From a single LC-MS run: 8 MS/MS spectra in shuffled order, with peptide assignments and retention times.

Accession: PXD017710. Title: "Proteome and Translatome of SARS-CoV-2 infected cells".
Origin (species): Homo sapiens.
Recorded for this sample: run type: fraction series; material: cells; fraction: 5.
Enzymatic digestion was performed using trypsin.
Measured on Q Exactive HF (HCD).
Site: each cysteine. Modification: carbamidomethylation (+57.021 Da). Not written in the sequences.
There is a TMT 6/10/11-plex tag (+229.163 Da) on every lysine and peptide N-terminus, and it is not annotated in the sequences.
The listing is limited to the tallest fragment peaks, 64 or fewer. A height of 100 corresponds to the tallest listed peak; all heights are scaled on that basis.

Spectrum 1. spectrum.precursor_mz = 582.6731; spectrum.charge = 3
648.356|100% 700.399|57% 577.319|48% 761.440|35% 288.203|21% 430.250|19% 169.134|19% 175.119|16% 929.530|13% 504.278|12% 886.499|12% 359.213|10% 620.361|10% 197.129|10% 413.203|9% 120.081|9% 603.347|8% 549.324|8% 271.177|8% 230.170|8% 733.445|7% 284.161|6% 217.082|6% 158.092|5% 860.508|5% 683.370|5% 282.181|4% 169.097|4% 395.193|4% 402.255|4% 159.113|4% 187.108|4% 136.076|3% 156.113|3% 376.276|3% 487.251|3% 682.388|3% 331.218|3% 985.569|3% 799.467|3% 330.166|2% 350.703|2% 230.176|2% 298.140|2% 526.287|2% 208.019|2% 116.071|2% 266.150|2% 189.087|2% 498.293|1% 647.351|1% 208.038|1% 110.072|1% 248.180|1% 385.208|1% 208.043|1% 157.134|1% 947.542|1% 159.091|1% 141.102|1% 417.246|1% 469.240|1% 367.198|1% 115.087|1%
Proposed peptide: EAFAIVSVPVSEIR
Match confidence: very strong
Fragment ions:
648.356|100% [b4] 700.399|57% [y6] 577.319|48% [b3] 761.440|35% [b5] 288.203|21% [y2] 430.250|19% [b2] 169.134|19% [int(VP-28)] 175.119|16% [y1] 929.530|13% [b7-18] 504.278|12% [y4] 886.499|12% [y8] 359.213|10% [b1] 620.361|10% [a4] 197.129|10% [int(VP)] 413.203|9% [int(PVSE)] 120.081|9% [F immonium] 603.347|8% [y5] 549.324|8% [a3] 271.177|8% [y2-17] 230.170|8% [whole tag] 733.445|7% [a5] 284.161|6% [int(SVP)] 217.082|6% [int(SE)] 158.092|5% [y1-17] 860.508|5% [b6] 683.370|5% [y6-17] 282.181|4% [?] 169.097|4% [int(VS-18)] 395.193|4% [?] 402.255|4% [a2] 159.113|4% [int(VS-28)] 187.108|4% [int(VS)] 136.076|3% [?] 156.113|3% [?] 376.276|3% [?] 487.251|3% [y4-17] 682.388|3% [y6-18] 331.218|3% [a1] 985.569|3% [y9] 799.467|3% [y7] 330.166|2% [int(SEI)] 350.703|2% [y6^2] 230.176|2% [?] 298.140|2% [?] 526.287|2% [int(PVSEI)] 208.019|2% [?] 116.071|2% [?] 266.150|2% [int(SVP-18)] 189.087|2% [int(SE-28)] 498.293|1% [?] 647.351|1% [?] 208.038|1% [?] 110.072|1% [?] 248.180|1% [?] 385.208|1% [?] 208.043|1% [?] 157.134|1% [?] 947.542|1% [b7] 159.091|1% [?] 141.102|1% [?] 417.246|1% [y3] 469.240|1% [?] 367.198|1% [?] 115.087|1% [?]
Recorded at 114.4 min

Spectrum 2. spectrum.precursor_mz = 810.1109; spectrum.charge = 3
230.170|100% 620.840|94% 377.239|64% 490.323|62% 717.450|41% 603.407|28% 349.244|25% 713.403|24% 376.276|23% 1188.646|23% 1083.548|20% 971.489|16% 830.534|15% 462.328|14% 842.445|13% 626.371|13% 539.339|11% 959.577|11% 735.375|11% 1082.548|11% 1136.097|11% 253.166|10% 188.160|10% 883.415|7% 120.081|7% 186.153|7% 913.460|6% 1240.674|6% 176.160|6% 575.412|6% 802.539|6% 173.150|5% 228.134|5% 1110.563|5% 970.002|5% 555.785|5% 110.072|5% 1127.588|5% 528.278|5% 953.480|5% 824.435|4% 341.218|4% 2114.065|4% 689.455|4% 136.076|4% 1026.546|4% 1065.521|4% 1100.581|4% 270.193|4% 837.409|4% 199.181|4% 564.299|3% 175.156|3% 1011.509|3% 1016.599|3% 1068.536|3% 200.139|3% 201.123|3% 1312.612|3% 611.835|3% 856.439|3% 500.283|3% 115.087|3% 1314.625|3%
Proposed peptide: FLINLEGGDIREESSYK
Match confidence: very strong
Fragment ions:
230.170|100% [whole tag] 620.840|94% [y8^2] 377.239|64% [b1] 490.323|62% [b2] 717.450|41% [b4] 603.407|28% [b3] 349.244|25% [a1] 713.403|24% [y4] 376.276|23% [y1] 1188.646|23% [b9] 1083.548|20% [?] 971.489|16% [y6] 830.534|15% [b5] 462.328|14% [a2] 842.445|13% [y5] 626.371|13% [y3] 539.339|11% [y2] 959.577|11% [b6] 735.375|11% [y11^2] 1082.548|11% [?] 1136.097|11% [?] 253.166|10% [?] 188.160|10% [?] 883.415|7% [?] 120.081|7% [F immonium] 186.153|7% [?] 913.460|6% [y14^2] 1240.674|6% [y8] 176.160|6% [?] 575.412|6% [a3] 802.539|6% [a5] 173.150|5% [?] 228.134|5% [int(IN)] 1110.563|5% [y7-17] 970.002|5% [y15^2] 555.785|5% [y7-17^2] 110.072|5% [?] 1127.588|5% [y7] 528.278|5% [int(IREE)] 953.480|5% [y6-18] 824.435|4% [y5-18] 341.218|4% [int(LIN)] 2114.065|4% [?] 689.455|4% [a4] 136.076|4% [Y immonium] 1026.546|4% [y16^2] 1065.521|4% [?] 1100.581|4% [?] 270.193|4% [int(IR)] 837.409|4% [?] 199.181|4% [?] 564.299|3% [y7^2] 175.156|3% [?] 1011.509|3% [?] 1016.599|3% [b7] 1068.536|3% [?] 200.139|3% [int(IN-28)] 201.123|3% [?] 1312.612|3% [?] 611.835|3% [y8-18^2] 856.439|3% [y13^2] 500.283|3% [?] 115.087|3% [?] 1314.625|3% [?]
Recorded at 102.8 min

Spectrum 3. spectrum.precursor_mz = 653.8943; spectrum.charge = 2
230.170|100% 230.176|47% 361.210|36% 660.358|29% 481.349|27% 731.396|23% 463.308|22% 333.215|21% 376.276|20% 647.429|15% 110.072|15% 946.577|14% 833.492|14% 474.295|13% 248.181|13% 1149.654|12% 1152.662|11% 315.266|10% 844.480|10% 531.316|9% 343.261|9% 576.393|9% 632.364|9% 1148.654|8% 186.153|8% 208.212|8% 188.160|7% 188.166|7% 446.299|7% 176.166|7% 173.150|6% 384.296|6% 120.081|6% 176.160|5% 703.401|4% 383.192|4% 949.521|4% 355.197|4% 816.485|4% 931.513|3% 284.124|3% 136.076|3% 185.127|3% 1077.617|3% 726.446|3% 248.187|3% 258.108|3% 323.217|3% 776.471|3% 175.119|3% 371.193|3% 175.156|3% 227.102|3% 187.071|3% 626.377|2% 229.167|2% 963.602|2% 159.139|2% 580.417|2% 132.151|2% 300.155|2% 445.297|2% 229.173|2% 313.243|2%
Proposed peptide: MLGEALSK
Match confidence: very strong
Fragment ions:
230.170|100% [whole tag] 230.176|47% [?] 361.210|36% [b1] 660.358|29% [b4] 481.349|27% [?] 731.396|23% [b5] 463.308|22% [y2] 333.215|21% [a1] 376.276|20% [y1] 647.429|15% [y4] 110.072|15% [?] 946.577|14% [y7] 833.492|14% [y6] 474.295|13% [b2] 248.181|13% [?] 1149.654|12% [?] 1152.662|11% [?] 315.266|10% [?] 844.480|10% [b6] 531.316|9% [b3] 343.261|9% [?] 576.393|9% [y3] 632.364|9% [a4] 1148.654|8% [?] 186.153|8% [?] 208.212|8% [?] 188.160|7% [?] 188.166|7% [?] 446.299|7% [a2] 176.166|7% [?] 173.150|6% [?] 384.296|6% [?] 120.081|6% [?] 176.160|5% [?] 703.401|4% [a5] 383.192|4% [?] 949.521|4% [?] 355.197|4% [?] 816.485|4% [a6] 931.513|3% [b7] 284.124|3% [?] 136.076|3% [?] 185.127|3% [?] 1077.617|3% [?] 726.446|3% [?] 248.187|3% [?] 258.108|3% [int(GEA)] 323.217|3% [?] 776.471|3% [y5] 175.119|3% [?] 371.193|3% [int(LGEA)] 175.156|3% [?] 227.102|3% [?] 187.071|3% [?] 626.377|2% [?] 229.167|2% [?] 963.602|2% [?] 159.139|2% [?] 580.417|2% [?] 132.151|2% [?] 300.155|2% [int(LGE)] 445.297|2% [y2-18] 229.173|2% [?] 313.243|2% [?]
Recorded at 71.2 min

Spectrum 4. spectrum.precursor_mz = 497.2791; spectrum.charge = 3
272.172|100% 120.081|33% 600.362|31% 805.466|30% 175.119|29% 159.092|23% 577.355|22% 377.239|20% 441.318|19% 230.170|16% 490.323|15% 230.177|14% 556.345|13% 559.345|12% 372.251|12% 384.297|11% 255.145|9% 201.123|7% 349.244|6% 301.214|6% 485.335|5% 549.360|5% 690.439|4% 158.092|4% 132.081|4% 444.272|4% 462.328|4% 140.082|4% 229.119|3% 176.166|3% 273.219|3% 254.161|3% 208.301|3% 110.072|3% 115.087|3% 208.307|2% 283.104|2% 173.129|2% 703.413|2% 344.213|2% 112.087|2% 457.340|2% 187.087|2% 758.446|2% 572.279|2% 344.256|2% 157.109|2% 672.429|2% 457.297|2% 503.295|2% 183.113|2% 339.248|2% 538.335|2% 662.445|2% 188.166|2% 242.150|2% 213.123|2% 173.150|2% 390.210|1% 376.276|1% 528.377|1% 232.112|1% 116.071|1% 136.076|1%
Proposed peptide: FLSLDLQGDPR
Match confidence: very strong
Fragment ions:
272.172|100% [y2] 120.081|33% [F immonium] 600.362|31% [?] 805.466|30% [b5] 175.119|29% [y1] 159.092|23% [?] 577.355|22% [b3] 377.239|20% [b1] 441.318|19% [?] 230.170|16% [whole tag] 490.323|15% [b2] 230.177|14% [?] 556.345|13% [?] 559.345|12% [b3-18] 372.251|12% [?] 384.297|11% [?] 255.145|9% [y2-17] 201.123|7% [int(LS)] 349.244|6% [a1] 301.214|6% [?] 485.335|5% [?] 549.360|5% [a3] 690.439|4% [b4] 158.092|4% [y1-17] 132.081|4% [?] 444.272|4% [?] 462.328|4% [a2] 140.082|4% [?] 229.119|3% [int(LD)] 176.166|3% [?] 273.219|3% [?] 254.161|3% [y2-18] 208.301|3% [?] 110.072|3% [?] 115.087|3% [?] 208.307|2% [?] 283.104|2% [?] 173.129|2% [int(LS-28)] 703.413|2% [?] 344.213|2% [?] 112.087|2% [R-17 immonium] 457.340|2% [?] 187.087|2% [?] 758.446|2% [?] 572.279|2% [y5] 344.256|2% [?] 157.109|2% [y1-18] 672.429|2% [b4-18] 457.297|2% [?] 503.295|2% [?] 183.113|2% [int(LS-18)] 339.248|2% [?] 538.335|2% [?] 662.445|2% [a4] 188.166|2% [?] 242.150|2% [int(LQ)] 213.123|2% [?] 173.150|2% [?] 390.210|1% [?] 376.276|1% [?] 528.377|1% [?] 232.112|1% [?] 116.071|1% [?] 136.076|1% [?]
Recorded at 100.8 min

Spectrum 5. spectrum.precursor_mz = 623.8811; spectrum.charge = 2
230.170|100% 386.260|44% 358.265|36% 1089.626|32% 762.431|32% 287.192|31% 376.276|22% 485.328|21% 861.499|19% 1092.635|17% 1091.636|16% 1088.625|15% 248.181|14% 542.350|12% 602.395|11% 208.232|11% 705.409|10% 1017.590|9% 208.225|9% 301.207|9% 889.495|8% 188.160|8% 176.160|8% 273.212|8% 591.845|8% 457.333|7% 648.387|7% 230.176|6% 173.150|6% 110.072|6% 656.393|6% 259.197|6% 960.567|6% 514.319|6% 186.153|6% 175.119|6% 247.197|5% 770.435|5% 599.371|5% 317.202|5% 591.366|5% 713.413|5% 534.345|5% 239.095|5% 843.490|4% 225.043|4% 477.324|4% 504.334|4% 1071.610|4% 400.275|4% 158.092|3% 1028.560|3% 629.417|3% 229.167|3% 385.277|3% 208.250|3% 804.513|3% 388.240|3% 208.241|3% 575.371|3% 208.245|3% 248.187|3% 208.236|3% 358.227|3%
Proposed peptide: GVVGGGGGTK
Match confidence: very strong
Fragment ions:
230.170|100% [whole tag] 386.260|44% [b2] 358.265|36% [a2] 1089.626|32% [?] 762.431|32% [y7] 287.192|31% [b1] 376.276|22% [y1] 485.328|21% [b3] 861.499|19% [y8] 1092.635|17% [?] 1091.636|16% [?] 1088.625|15% [?] 248.181|14% [?] 542.350|12% [b4] 602.395|11% [?] 208.232|11% [?] 705.409|10% [y6] 1017.590|9% [?] 208.225|9% [?] 301.207|9% [?] 889.495|8% [?] 188.160|8% [?] 176.160|8% [?] 273.212|8% [?] 591.845|8% [?] 457.333|7% [a3] 648.387|7% [y5] 230.176|6% [?] 173.150|6% [?] 110.072|6% [?] 656.393|6% [b6] 259.197|6% [a1] 960.567|6% [y9] 514.319|6% [?] 186.153|6% [?] 175.119|6% [?] 247.197|5% [?] 770.435|5% [b8] 599.371|5% [b5] 317.202|5% [?] 591.366|5% [y4] 713.413|5% [b7] 534.345|5% [y3] 239.095|5% [?] 843.490|4% [y8-18] 225.043|4% [?] 477.324|4% [y2] 504.334|4% [?] 1071.610|4% [?] 400.275|4% [?] 158.092|3% [?] 1028.560|3% [?] 629.417|3% [?] 229.167|3% [?] 385.277|3% [?] 208.250|3% [?] 804.513|3% [?] 388.240|3% [?] 208.241|3% [?] 575.371|3% [?] 208.245|3% [?] 248.187|3% [?] 208.236|3% [?] 358.227|3% [?]
Recorded at 21.5 min

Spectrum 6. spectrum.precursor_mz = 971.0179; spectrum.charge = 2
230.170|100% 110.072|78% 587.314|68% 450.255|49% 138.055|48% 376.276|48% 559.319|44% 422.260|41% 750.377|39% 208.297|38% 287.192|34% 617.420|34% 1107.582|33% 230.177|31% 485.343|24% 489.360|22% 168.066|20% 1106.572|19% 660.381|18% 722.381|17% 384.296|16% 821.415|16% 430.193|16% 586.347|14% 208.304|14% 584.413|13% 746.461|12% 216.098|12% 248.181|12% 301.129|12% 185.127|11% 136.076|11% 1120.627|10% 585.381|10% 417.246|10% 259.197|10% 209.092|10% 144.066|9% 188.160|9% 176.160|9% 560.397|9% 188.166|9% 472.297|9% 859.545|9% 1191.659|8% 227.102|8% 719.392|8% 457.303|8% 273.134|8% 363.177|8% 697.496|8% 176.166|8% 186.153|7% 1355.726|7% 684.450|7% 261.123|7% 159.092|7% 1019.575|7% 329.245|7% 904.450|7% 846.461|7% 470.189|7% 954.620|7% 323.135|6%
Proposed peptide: GYHYATCLEGALK
Match confidence: very strong
Fragment ions:
230.170|100% [whole tag] 110.072|78% [H immonium] 587.314|68% [b3] 450.255|49% [b2] 138.055|48% [?] 376.276|48% [y1] 559.319|44% [a3] 422.260|41% [a2] 750.377|39% [b4] 208.297|38% [?] 287.192|34% [b1] 617.420|34% [y4] 1107.582|33% [?] 230.177|31% [?] 485.343|24% [?] 489.360|22% [y2] 168.066|20% [?] 1106.572|19% [?] 660.381|18% [?] 722.381|17% [a4] 384.296|16% [?] 821.415|16% [b5] 430.193|16% [?] 586.347|14% [?] 208.304|14% [?] 584.413|13% [?] 746.461|12% [y5] 216.098|12% [?] 248.181|12% [?] 301.129|12% [int(YH)] 185.127|11% [int(AL)] 136.076|11% [Y immonium] 1120.627|10% [y8] 585.381|10% [?] 417.246|10% [?] 259.197|10% [a1] 209.092|10% [?] 144.066|9% [?] 188.160|9% [?] 176.160|9% [?] 560.397|9% [y3] 188.166|9% [?] 472.297|9% [?] 859.545|9% [y6] 1191.659|8% [y9] 227.102|8% [?] 719.392|8% [?] 457.303|8% [?] 273.134|8% [int(YH-28)] 363.177|8% [?] 697.496|8% [?] 176.166|8% [?] 186.153|7% [?] 1355.726|7% [?] 684.450|7% [?] 261.123|7% [?] 159.092|7% [?] 1019.575|7% [y7] 329.245|7% [?] 904.450|7% [b6-18] 846.461|7% [?] 470.189|7% [?] 954.620|7% [?] 323.135|6% [?]
Recorded at 67.5 min

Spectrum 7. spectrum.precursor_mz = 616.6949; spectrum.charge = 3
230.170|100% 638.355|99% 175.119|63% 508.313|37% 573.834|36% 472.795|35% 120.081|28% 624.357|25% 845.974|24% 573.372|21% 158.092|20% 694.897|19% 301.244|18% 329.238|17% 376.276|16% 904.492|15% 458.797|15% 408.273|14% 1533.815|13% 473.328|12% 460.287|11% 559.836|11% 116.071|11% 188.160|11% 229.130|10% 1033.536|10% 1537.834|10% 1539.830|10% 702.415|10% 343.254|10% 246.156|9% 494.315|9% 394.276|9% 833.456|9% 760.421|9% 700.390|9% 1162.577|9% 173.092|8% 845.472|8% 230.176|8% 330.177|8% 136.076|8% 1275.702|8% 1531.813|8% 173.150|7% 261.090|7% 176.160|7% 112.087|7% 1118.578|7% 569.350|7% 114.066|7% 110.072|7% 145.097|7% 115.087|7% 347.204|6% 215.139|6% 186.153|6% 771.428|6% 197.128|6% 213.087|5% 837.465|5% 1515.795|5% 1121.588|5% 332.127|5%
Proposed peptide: VKEEAMEILTAR
Match confidence: very strong
Fragment ions:
230.170|100% [whole tag] 638.355|99% [b7^2] 175.119|63% [y1] 508.313|37% [b5^2] 573.834|36% [b6^2] 472.795|35% [b4^2] 120.081|28% [?] 624.357|25% [?] 845.974|24% [?] 573.372|21% [y5] 158.092|20% [y1-17] 694.897|19% [b8^2] 301.244|18% [a1] 329.238|17% [b1] 376.276|16% [?] 904.492|15% [y8] 458.797|15% [?] 408.273|14% [b3^2] 1533.815|13% [?] 473.328|12% [?] 460.287|11% [y4] 559.836|11% [?] 116.071|11% [?] 188.160|11% [?] 229.130|10% [y2-17] 1033.536|10% [y9] 1537.834|10% [?] 1539.830|10% [?] 702.415|10% [y6] 343.254|10% [?] 246.156|9% [y2] 494.315|9% [?] 394.276|9% [?] 833.456|9% [y7] 760.421|9% [y11^2] 700.390|9% [?] 1162.577|9% [y10] 173.092|8% [int(TA)] 845.472|8% [?] 230.176|8% [?] 330.177|8% [y3-17] 136.076|8% [?] 1275.702|8% [b7] 1531.813|8% [?] 173.150|7% [?] 261.090|7% [int(ME)] 176.160|7% [?] 112.087|7% [R-17 immonium] 1118.578|7% [?] 569.350|7% [?] 114.066|7% [?] 110.072|7% [?] 145.097|7% [int(TA-28)] 115.087|7% [?] 347.204|6% [y3] 215.139|6% [int(LT)] 186.153|6% [?] 771.428|6% [?] 197.128|6% [int(LT-18)] 213.087|5% [?] 837.465|5% [?] 1515.795|5% [?] 1121.588|5% [?] 332.127|5% [int(EAM)]
Recorded at 95.5 min

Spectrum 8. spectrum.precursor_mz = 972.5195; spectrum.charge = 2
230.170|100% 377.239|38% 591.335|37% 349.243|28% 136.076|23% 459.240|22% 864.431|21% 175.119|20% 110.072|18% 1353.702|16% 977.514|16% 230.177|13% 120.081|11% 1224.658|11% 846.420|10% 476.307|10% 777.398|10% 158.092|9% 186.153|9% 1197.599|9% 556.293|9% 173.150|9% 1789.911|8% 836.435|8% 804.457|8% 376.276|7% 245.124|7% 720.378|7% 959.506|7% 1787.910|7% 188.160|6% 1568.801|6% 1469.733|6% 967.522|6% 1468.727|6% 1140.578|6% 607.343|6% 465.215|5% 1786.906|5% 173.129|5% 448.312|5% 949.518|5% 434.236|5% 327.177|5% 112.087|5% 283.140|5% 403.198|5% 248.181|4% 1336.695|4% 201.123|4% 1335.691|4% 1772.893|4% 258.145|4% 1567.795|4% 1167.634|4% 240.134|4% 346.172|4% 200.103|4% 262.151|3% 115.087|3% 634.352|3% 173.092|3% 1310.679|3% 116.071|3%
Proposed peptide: FVDEGSLYGLSIATSR
Match confidence: very strong
Fragment ions:
230.170|100% [whole tag] 377.239|38% [b1] 591.335|37% [b3] 349.243|28% [a1] 136.076|23% [Y immonium] 459.240|22% [?] 864.431|21% [b6] 175.119|20% [y1] 110.072|18% [?] 1353.702|16% [y13] 977.514|16% [b7] 230.177|13% [?] 120.081|11% [F immonium] 1224.658|11% [y12] 846.420|10% [b6-18] 476.307|10% [b2] 777.398|10% [b5] 158.092|9% [y1-17] 186.153|9% [?] 1197.599|9% [b9] 556.293|9% [?] 173.150|9% [?] 1789.911|8% [?] 836.435|8% [a6] 804.457|8% [y8] 376.276|7% [?] 245.124|7% [y2-17] 720.378|7% [b4] 959.506|7% [b7-18] 1787.910|7% [?] 188.160|6% [?] 1568.801|6% [y15+i] 1469.733|6% [y14+i] 967.522|6% [y9] 1468.727|6% [y14] 1140.578|6% [b8] 607.343|6% [?] 465.215|5% [?] 1786.906|5% [?] 173.129|5% [int(SL-28)] 448.312|5% [a2] 949.518|5% [y9-18] 434.236|5% [y4] 327.177|5% [?] 112.087|5% [R-17 immonium] 283.140|5% [?] 403.198|5% [?] 248.181|4% [?] 1336.695|4% [y13-18+i] 201.123|4% [int(SL)] 1335.691|4% [y13-18] 1772.893|4% [?] 258.145|4% [int(GSL)] 1567.795|4% [y15] 1167.634|4% [y11] 240.134|4% [int(GSL-18)] 346.172|4% [y3-17] 200.103|4% [?] 262.151|3% [y2] 115.087|3% [?] 634.352|3% [y6] 173.092|3% [int(AT)] 1310.679|3% [b10] 116.071|3% [?]
Recorded at 111.8 min